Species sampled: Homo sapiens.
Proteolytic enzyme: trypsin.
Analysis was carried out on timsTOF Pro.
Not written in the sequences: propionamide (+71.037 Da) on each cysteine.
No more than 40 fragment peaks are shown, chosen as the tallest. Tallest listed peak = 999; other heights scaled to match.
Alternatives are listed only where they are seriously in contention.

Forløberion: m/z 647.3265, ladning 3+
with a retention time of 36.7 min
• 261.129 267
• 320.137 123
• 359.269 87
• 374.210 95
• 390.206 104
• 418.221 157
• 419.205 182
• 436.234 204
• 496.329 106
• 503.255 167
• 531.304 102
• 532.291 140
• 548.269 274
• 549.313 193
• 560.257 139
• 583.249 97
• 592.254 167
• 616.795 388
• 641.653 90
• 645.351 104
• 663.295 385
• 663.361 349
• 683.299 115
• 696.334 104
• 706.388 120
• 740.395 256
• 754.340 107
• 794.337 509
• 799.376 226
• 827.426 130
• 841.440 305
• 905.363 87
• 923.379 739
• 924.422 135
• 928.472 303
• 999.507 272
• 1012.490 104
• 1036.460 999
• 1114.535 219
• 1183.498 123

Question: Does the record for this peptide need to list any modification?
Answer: None to report.

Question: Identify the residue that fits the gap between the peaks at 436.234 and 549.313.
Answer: The spacing comes out at 113.079. That corresponds to leucine or isoleucine (L/I), residue mass 113.084.

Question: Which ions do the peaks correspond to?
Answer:
y3 +LVK	359.269
y4 +H	496.329
y6 +DE	740.395
y7 +T	841.440
y8 +S	928.472
y9 +A	999.507
y10 +D	1114.535
y12++ +NY	696.334
b4	436.234
b5 +I	549.313
b6 +N	663.361
b9 +YDA	1012.490
b3-NH3	320.137
b4-H2O	418.221
b4-NH3	419.205
b5-H2O	531.304
b5-NH3	532.291
b6-H2O	645.351
b8-NH3	924.422
p-NH3+++	641.653

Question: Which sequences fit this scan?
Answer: QHAVINYDASTDEHLVK (confidence 99%)